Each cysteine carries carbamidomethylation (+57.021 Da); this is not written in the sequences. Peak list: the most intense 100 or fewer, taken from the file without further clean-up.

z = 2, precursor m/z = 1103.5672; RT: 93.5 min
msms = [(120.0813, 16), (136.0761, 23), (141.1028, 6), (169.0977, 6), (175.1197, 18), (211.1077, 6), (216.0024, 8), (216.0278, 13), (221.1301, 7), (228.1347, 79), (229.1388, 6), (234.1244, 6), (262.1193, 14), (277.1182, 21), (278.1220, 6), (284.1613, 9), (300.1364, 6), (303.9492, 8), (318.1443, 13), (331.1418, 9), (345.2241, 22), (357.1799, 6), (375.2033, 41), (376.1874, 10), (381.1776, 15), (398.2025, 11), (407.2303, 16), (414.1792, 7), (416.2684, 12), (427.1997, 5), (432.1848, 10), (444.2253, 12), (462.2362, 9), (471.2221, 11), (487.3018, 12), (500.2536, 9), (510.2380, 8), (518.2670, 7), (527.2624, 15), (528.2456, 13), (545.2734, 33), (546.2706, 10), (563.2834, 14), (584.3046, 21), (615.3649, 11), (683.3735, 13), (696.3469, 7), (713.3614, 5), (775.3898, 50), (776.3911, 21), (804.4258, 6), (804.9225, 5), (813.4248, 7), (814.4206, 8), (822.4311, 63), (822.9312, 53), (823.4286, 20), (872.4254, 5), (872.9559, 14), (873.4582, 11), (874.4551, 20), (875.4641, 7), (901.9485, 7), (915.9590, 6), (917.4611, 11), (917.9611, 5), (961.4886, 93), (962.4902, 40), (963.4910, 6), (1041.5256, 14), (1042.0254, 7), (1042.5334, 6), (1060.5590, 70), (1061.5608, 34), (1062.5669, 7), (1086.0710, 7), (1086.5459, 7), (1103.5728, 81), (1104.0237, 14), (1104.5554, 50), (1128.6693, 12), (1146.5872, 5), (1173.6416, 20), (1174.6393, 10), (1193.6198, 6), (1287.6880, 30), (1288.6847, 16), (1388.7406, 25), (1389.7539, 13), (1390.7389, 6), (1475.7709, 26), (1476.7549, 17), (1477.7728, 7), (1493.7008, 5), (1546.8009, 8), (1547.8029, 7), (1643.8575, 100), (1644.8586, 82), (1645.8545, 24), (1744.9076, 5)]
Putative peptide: LNFSTPASTNIVSVCQAAGLR [99%]
Elemental formula: C94H156N28O31S
Precursor mass error: -0.6 ppm
Bonds covered: 18 of 20
Protein: Phosphoribosylformylglycinamidine synthase (Pfas, Q5SUR0)
Position in protein: 94-114
Observed mass: 2205.120 Da
Stretches of unproven order: L1-N2, G19-L20
Ion assignments:
y(16): 1643.8575
y(9): 961.4886
y(16) isotope: 1644.8586
parent++: 1103.5728
b(2): 228.1347
y(10): 1060.5590
y(16)++: 822.4311
y(16)++ isotope: 822.9312
y(7): 775.3898
b(3): 375.2033
y(9) isotope: 962.4902
y(10) isotope: 1061.5608
b(5)-H2O: 545.2734
y(12): 1287.6880
y(14): 1475.7709
y(13): 1388.7406
y(16) 2nd isotope: 1645.8545
y(3): 345.2241
y(7) isotope: 776.3911
int(PASTNI): 584.3046
y(11): 1173.6416
y(16)++ 2nd isotope: 823.4286
y(8): 874.4551
y(1): 175.1197
imm(F): 120.0813
y(12) isotope: 1288.6847
int(NF): 262.1193
y(17)++: 872.9559
b(5): 563.2834
y(13) isotope: 1389.7539
b(4)-H2O: 444.2253
y(4): 416.2684
y(5): 487.3018
y(6): 615.3649
int(PASTN): 471.2221
y(17)++ isotope: 873.4582
y(11) isotope: 1174.6393
b(4): 462.2362
y(15): 1546.8009
y(15) isotope: 1547.8029
y(8) isotope: 875.4641
y(16)-H2O++: 813.4248
y(10) 2nd isotope: 1062.5669
int(STPA): 357.1799
b(2) isotope: 229.1388
int(PA): 169.0977
y(9) 2nd isotope: 963.4910
int(NF-CO): 234.1244
int(PA-CO): 141.1028
b(2)-NH3: 211.1077
b(7)-H2O: 713.3614
y(17): 1744.9076
b(11): 1146.5872

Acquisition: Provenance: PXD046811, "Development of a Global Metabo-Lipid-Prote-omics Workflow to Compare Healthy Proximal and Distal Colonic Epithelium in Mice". The sample under study is from Mus musculus. Enzyme: trypsin. The instrument was Q Exactive HF-X, and the fragmentation method was HCD.